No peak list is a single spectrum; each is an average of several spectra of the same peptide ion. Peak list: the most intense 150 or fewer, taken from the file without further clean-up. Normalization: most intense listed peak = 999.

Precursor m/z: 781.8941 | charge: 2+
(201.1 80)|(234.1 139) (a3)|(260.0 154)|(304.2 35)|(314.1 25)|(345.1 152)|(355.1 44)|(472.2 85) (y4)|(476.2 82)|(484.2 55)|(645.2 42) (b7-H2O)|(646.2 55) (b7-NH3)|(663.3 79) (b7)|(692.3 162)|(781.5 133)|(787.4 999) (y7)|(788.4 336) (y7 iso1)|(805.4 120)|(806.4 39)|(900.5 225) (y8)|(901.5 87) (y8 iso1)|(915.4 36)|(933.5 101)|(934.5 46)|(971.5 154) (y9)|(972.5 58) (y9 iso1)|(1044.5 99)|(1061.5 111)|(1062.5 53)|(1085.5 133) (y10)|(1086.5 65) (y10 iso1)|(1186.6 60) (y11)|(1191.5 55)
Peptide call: SSSDTNALPAFSIPR
Chance of being right: 90%
Modified residues: none
Calculated mass: 1561.7736 Da
Order not shown by the fragments: S1-D4, P9-F11, S12-R15

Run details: In terms of species, the sample is from Zea mays. Dissociation method: HCD. Fragment m/z values are accurate only to about 0.5.